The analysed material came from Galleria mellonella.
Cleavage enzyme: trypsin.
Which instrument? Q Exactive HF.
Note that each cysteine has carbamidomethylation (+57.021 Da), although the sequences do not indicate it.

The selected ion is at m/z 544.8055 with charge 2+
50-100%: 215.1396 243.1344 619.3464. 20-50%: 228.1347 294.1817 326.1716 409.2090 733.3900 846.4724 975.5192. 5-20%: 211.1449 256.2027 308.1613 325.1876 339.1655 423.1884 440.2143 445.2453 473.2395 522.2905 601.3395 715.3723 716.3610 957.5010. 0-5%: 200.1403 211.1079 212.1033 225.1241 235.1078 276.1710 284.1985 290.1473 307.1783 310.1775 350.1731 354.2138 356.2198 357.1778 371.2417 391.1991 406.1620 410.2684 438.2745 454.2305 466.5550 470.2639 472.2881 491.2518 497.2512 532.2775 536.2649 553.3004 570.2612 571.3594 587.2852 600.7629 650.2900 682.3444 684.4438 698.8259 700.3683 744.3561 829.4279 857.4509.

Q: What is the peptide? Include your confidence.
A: IEINPIDFK
Conf.: 99%

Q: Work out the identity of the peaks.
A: {"200.1403": "int(IN-CO)", "211.1449": "int(PI)", "212.1033": "int(NP)", "215.1396": "a2+", "225.1241": "b2-H2O+", "228.1347": "int(IN)", "243.1344": "b2+", "276.1710": "y2-H2O+", "294.1817": "y2+", "310.1775": "y5++", "325.1876": "int(INP)", "326.1716": "int(PID)", "339.1655": "int(EIN-H2O)", "356.2198": "b3+", "357.1778": "int(EIN)", "391.1991": "y3-H2O+", "409.2090": "y3+", "438.2745": "int(INPI)", "440.2143": "int(NPID)", "454.2305": "int(EINP)", "470.2639": "b4+", "473.2395": "int(PIDF)", "522.2905": "y4+", "601.3395": "y5-H2O+", "619.3464": "y5+", "715.3723": "y6-H2O+", "716.3610": "y6-NH3+", "733.3900": "y6+", "846.4724": "y7+", "957.5010": "y8-H2O+", "975.5192": "y8+"}

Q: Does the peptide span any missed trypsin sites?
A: No.

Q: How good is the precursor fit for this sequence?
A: Referenced to the computed m/z of 544.8030, the error is +4.7 ppm.